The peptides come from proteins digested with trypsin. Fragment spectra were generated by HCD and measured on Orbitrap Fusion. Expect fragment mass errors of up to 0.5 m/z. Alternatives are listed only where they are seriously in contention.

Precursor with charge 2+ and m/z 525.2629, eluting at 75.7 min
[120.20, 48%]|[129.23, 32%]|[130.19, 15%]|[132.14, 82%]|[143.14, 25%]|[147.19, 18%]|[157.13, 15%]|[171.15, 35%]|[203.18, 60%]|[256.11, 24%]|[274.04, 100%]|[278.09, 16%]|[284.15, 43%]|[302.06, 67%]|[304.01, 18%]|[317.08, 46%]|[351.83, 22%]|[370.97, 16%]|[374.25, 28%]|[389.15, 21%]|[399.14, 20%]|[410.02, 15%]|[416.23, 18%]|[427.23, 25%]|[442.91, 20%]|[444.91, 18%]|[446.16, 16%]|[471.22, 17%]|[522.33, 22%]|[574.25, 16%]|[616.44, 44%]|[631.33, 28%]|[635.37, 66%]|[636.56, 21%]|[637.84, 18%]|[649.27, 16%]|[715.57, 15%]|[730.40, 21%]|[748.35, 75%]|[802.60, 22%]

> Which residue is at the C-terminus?
It is leucine or isoleucine (L/I).

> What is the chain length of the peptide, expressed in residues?
Residue count: 10.

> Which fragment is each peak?
132.14 -> y1, 203.18 -> y2, 302.06 -> y3, 649.27 -> b6, 748.35 -> b7, 284.15 -> y3-H2O, 427.23 -> b4-H2O, 574.25 -> b5-H2O, 631.33 -> b6-H2O, 730.40 -> b7-H2O, 304.01 -> a3

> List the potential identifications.
ESDIM[Oxidation]GVVAL
Confidence in the match: 99%

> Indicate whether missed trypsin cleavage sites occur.
Count: 0.

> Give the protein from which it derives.
Co-chaperonin GroES (groS, A0A2N9AI53), residues 108 to 117; number of other genes with the same peptide: 1.